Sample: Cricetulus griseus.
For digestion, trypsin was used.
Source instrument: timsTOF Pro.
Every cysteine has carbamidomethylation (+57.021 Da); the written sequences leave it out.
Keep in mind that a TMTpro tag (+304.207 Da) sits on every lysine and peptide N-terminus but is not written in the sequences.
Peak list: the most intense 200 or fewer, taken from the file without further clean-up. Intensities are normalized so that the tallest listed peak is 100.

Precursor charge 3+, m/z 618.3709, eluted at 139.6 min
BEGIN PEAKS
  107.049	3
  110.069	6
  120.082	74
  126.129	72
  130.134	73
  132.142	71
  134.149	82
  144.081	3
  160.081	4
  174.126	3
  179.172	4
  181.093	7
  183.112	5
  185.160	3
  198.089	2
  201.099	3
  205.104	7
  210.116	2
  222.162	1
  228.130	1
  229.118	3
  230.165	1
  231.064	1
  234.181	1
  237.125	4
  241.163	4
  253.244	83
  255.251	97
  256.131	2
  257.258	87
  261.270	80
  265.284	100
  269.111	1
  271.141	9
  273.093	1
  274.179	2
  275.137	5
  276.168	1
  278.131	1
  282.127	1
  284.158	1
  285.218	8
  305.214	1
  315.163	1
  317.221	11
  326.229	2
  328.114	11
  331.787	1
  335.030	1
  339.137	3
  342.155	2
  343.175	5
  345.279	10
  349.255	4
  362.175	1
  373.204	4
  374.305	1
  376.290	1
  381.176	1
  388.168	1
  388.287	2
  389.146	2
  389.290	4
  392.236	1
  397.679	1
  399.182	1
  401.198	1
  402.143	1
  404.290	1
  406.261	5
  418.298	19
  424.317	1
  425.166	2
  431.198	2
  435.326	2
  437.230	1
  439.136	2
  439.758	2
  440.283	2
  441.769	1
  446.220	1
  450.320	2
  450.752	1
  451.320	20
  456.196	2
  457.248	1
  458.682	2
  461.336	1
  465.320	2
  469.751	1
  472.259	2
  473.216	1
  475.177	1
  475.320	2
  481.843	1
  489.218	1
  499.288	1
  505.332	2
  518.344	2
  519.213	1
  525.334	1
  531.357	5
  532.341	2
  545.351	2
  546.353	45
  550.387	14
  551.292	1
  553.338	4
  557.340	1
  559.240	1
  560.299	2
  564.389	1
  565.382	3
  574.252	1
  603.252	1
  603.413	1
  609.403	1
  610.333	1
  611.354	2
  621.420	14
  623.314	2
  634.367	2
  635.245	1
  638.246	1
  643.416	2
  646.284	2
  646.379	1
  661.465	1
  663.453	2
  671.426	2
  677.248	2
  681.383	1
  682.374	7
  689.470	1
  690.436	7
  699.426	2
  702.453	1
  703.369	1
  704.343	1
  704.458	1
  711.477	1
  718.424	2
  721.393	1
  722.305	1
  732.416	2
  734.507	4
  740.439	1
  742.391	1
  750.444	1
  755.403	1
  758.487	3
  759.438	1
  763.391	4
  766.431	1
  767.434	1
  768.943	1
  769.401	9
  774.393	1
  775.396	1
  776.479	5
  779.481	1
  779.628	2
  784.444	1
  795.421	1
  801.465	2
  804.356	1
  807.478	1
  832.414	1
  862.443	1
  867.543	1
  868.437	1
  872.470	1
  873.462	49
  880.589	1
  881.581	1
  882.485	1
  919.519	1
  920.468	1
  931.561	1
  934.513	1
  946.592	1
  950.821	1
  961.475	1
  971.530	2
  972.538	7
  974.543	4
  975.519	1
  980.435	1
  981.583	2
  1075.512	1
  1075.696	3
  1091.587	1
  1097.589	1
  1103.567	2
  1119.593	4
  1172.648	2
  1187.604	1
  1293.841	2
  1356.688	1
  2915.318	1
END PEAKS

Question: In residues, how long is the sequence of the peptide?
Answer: The peptide has 11 residues.

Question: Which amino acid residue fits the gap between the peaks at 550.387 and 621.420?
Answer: The observed gap, 71.033, agrees with the residue mass of alanine (A), 71.037.

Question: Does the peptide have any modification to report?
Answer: No.

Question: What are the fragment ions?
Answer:
ion	m/z
y1	451.320
y2	550.387
y3	621.420
y4	734.507
y5	881.581
b1	418.298
b2	546.353
b3	643.416
b5	873.462
b6	972.538
b7	1119.593
y3-H2O	603.413
b4-H2O	740.439
int(PDD)	328.114
int(PDDVF)	574.252
F immonium	120.082
tag ion	305.214
tag reporter	126.129
tag reporter	130.134
tag reporter	132.142
tag reporter	134.149

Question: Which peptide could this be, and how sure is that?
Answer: LQPDDVFIAVK
How sure: 99%
Other candidates: none